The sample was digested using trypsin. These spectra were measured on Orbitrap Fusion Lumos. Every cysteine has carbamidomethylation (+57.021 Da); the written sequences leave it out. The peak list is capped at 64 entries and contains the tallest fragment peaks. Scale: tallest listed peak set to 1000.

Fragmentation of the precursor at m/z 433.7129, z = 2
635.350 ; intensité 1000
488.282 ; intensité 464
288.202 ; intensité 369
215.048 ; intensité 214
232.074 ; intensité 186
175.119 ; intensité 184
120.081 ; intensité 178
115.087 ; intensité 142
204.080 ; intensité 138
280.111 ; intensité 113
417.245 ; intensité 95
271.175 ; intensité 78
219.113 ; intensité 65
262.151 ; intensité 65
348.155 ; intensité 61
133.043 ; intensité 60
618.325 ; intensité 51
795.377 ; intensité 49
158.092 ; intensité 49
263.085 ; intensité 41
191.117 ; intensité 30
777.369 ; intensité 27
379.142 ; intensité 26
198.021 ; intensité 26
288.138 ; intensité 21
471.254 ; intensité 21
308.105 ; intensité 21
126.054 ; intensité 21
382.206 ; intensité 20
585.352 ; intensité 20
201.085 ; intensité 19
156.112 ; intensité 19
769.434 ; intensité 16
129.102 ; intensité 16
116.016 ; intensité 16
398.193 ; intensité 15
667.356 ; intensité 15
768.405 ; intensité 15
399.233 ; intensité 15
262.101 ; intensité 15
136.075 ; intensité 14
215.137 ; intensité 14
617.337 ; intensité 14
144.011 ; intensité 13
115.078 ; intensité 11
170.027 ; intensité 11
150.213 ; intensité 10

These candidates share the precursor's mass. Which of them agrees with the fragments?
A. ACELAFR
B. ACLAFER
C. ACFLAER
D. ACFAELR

D = ACFAELR.

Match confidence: firm, 99%
Marked peaks: [(120.081, "Imm-F"), (133.043, "Imm-C(cam)"), (158.092, "y1-17"), (175.119, "y1"), (191.117, "internal-FA-28"), (201.085, "internal-AE"), (204.080, "a2"), (219.113, "internal-FA"), (232.074, "b2"), (271.175, "y2-17"), (280.111, "internal-CF-28"), (288.202, "y2"), (308.105, "internal-CF"), (348.155, "internal-FAE"), (379.142, "b3"), (398.193, "y6(2+)"), (399.233, "y3-18"), (417.245, "y3"), (471.254, "y4-17"), (488.282, "y4"), (617.337, "y5-18"), (618.325, "y5-17"), (635.350, "y5"), (777.369, "y6-18"), (795.377, "y6")]